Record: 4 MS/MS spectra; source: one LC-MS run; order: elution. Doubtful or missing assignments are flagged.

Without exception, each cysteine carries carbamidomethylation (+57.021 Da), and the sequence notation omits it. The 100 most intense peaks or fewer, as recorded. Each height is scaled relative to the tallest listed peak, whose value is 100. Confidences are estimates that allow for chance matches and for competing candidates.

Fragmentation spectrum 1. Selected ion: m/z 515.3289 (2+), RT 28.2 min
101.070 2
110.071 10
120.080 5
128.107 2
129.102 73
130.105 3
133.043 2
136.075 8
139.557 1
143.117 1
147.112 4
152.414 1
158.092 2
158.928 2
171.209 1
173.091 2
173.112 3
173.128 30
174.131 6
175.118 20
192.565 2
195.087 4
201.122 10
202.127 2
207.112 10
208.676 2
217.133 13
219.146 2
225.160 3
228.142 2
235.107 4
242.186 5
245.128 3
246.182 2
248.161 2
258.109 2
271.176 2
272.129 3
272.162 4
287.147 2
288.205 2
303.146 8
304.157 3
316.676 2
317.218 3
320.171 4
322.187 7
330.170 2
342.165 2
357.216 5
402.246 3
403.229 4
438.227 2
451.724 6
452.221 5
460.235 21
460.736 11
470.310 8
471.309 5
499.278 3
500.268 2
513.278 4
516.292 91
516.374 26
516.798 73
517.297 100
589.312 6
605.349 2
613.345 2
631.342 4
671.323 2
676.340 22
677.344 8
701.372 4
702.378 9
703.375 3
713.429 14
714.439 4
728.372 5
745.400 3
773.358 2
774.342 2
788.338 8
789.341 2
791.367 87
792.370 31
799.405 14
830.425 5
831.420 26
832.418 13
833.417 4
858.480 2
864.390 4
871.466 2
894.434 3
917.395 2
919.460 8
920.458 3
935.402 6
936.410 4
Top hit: no peptide assigned

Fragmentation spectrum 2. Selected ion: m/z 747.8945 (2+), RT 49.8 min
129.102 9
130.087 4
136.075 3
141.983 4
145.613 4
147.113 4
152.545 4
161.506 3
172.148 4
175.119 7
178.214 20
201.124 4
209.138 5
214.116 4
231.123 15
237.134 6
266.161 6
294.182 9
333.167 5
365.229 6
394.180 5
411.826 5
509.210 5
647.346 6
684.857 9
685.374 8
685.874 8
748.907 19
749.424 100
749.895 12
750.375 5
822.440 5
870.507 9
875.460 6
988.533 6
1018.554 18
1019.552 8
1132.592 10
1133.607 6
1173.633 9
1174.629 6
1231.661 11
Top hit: unassigned

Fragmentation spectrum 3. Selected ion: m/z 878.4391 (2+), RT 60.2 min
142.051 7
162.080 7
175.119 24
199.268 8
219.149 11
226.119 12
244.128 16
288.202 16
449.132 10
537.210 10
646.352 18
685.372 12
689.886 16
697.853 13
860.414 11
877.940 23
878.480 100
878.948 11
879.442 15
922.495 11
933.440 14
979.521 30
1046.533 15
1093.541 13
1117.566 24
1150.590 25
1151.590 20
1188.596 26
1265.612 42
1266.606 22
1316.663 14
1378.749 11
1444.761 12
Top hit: unidentified

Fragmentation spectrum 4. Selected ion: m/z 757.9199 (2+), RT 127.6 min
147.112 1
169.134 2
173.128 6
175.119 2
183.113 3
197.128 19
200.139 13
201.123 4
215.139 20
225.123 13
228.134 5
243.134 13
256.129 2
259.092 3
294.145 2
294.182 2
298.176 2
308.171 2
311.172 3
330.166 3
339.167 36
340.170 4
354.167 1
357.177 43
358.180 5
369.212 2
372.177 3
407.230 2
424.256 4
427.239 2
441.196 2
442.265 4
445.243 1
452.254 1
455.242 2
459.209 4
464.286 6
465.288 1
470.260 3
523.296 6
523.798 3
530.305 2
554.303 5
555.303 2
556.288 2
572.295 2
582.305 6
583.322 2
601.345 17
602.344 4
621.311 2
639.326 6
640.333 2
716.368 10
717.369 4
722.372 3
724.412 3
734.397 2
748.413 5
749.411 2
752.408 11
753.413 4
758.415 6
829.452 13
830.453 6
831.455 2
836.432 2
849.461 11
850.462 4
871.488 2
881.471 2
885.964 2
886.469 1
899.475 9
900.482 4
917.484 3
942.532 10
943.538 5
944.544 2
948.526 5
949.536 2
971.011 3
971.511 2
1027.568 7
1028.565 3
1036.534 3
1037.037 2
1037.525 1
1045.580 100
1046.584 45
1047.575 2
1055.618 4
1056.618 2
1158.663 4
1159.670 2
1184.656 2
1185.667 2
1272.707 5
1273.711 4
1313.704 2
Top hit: no peptide assigned

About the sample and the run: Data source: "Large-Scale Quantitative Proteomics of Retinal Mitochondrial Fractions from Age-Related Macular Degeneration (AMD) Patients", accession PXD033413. Sample from Homo sapiens. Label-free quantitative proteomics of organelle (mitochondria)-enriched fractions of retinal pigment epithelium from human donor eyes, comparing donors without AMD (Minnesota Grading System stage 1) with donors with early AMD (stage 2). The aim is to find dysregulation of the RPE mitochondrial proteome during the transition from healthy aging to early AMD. Experimental condition: material: retinal pigment epithelium, organelle-enriched fraction; clinical group: no AMD (Minnesota Grading System stage 1). The sample was digested using trypsin. Measured on Orbitrap Fusion Lumos.